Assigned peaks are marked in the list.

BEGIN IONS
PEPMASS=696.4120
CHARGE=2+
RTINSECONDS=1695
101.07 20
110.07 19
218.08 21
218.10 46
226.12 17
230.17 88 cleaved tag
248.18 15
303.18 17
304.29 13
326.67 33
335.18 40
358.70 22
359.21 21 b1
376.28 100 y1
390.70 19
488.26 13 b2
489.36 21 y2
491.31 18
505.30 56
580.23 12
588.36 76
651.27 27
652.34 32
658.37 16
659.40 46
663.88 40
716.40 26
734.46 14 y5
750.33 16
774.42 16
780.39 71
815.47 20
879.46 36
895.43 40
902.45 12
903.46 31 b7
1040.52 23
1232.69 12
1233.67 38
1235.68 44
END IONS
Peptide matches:
* [TMT6plex]-EEAVSASLK[TMT6plex] (very strong)
Modified residues: a TMT 6/10/11-plex tag on the N-terminus and a TMT 6/10/11-plex tag on K9
Theoretical neutral mass: 1390.8073 Da
Precursor error: +1.5 ppm
Share of listed intensity explained: 23%
Precursor neutral mass: 1390.809 Da
Another precursor seems to contribute: [TMT6plex]-FQM[Oxidation]QVLPQC[Carbamidomethyl]GHAVHEDAPDK[TMT6plex] (4+), giving 491.31: y2; 505.30: b2; 588.36: y3; 659.40: y4; 774.42: y5; 780.39: b4; 879.46: b5; 1040.52: y7

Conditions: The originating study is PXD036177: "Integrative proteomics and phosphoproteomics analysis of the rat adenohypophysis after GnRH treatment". The sample derives from Rattus norvegicus. Sample details: material: adenohypophysis; multiplexed conditions: negative control and GnRH (gonadorelin) treated. The proteins were cleaved with trypsin. Instrument = Q Exactive HF; fragmentation = HCD.